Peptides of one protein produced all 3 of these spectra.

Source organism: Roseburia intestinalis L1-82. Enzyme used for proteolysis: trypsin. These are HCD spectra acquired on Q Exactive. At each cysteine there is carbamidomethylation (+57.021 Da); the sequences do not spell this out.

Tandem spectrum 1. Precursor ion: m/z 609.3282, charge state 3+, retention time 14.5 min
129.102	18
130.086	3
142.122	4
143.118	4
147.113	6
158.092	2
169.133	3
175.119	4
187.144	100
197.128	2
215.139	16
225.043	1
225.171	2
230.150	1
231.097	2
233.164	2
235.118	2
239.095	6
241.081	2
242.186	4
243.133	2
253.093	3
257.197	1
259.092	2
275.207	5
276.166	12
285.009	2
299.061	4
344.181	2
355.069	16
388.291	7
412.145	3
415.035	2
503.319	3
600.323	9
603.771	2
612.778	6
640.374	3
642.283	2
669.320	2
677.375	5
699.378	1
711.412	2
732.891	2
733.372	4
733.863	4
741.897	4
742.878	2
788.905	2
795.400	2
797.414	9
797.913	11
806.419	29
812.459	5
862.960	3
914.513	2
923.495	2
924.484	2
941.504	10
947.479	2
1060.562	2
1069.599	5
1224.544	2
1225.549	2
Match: TIEENGLKETAHDLKK
How sure: confident, 99%
Fragment matches: [(147.113, "y1"), (275.207, "y2"), (388.291, "y3"), (503.319, "y4"), (640.374, "y5"), (711.412, "y6"), (812.459, "y7"), (941.504, "y8"), (1069.599, "y9"), (677.375, "y12++"), (741.897, "y13++"), (806.419, "y14++"), (862.960, "y15++"), (215.139, "b2"), (344.181, "b3"), (129.102, "y1-H2O"), (130.086, "y1-NH3"), (257.197, "y2-H2O"), (923.495, "y8-H2O"), (924.484, "y8-NH3"), (732.891, "y13-H2O++"), (797.414, "y14-H2O++"), (797.913, "y14-NH3++"), (197.128, "b2-H2O"), (187.144, "a2"), (231.097, "internal ET"), (241.081, "internal EE-H2O"), (242.186, "internal LK"), (243.133, "internal IE"), (253.093, "internal HD"), (259.092, "internal EE")]

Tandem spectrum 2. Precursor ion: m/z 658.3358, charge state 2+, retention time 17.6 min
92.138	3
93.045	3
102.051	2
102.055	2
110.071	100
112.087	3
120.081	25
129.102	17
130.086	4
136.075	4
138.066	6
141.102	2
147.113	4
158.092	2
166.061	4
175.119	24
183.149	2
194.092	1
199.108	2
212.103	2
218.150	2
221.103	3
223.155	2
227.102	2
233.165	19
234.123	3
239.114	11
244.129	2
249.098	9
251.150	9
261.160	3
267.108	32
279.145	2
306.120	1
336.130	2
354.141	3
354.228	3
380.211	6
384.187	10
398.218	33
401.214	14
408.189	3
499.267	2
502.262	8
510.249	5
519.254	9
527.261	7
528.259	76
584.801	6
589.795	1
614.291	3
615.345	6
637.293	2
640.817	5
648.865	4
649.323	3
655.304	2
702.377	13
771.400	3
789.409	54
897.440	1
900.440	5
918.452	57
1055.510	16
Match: FLHESSLTPER
How sure: confident, 99%
Fragment matches: [(175.119, "y1"), (401.214, "y3"), (502.262, "y4"), (615.345, "y5"), (702.377, "y6"), (789.409, "y7"), (918.452, "y8"), (1055.510, "y9"), (528.259, "y9++"), (584.801, "y10++"), (261.160, "b2"), (398.218, "b3"), (527.261, "b4"), (614.291, "b5"), (158.092, "y1-NH3"), (384.187, "y3-NH3"), (771.400, "y7-H2O"), (900.440, "y8-H2O"), (519.254, "y9-H2O++"), (380.211, "b3-H2O"), (897.440, "b8-H2O"), (233.165, "a2"), (499.267, "a4"), (199.108, "internal TP"), (223.155, "internal LH-CO"), (227.102, "internal PE"), (239.114, "internal HE-CO"), (249.098, "internal HE-H2O"), (251.150, "internal LH"), (267.108, "internal HE"), (336.130, "internal HES-H2O"), (354.141, "internal HES"), (102.055, "imm E"), (110.071, "imm H"), (112.087, "imm R-NH3"), (120.081, "imm F")]

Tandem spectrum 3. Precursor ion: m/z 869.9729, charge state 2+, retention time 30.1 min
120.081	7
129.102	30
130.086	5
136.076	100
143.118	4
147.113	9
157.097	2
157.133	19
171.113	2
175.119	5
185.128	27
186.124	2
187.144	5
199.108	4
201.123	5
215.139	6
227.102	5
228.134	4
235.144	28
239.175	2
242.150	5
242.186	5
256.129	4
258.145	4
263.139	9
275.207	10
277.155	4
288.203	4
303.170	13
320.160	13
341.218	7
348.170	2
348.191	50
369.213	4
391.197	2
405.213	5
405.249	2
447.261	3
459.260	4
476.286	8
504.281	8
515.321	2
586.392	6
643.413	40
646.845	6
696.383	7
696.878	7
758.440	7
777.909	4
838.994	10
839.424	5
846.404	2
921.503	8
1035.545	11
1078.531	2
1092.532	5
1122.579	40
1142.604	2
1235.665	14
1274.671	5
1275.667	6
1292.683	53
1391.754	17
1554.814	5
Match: ALYVGLSNYDGPTLKK
How sure: confident, 99%
Fragment matches: [(147.113, "y1"), (275.207, "y2"), (586.392, "y5"), (643.413, "y6"), (758.440, "y7"), (921.503, "y8"), (1035.545, "y9"), (1122.579, "y10"), (1235.665, "y11"), (1292.683, "y12"), (646.845, "y12++"), (1391.754, "y13"), (696.383, "y13++"), (1554.814, "y14"), (777.909, "y14++"), (185.128, "b2"), (348.191, "b3"), (447.261, "b4"), (504.281, "b5"), (129.102, "y1-H2O"), (130.086, "y1-NH3"), (1274.671, "y12-H2O"), (1275.667, "y12-NH3"), (157.133, "a2"), (476.286, "a5"), (143.118, "internal GL-CO"), (157.097, "internal VG"), (171.113, "internal GL"), (187.144, "internal TL-CO"), (199.108, "internal PT"), (201.123, "internal LS"), (215.139, "internal TL"), (235.144, "internal YV-CO"), (242.186, "internal LK"), (256.129, "internal GPT"), (258.145, "internal GLS"), (263.139, "internal YV"), (277.155, "internal LY"), (320.160, "internal YVG"), (369.213, "internal GPTL"), (136.076, "imm Y"), (696.878, "y13++ 13C")]

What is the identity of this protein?
L-glyceraldehyde 3-phosphate reductase (gpr_2, C7G8F9).

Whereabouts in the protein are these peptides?
ALYVGLSNYDGPTLKK (161-176), TIEENGLKETAHDLKK (201-216), FLHESSLTPER (249-259).

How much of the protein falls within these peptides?
Residue count: 43 covered of 329 total (13%).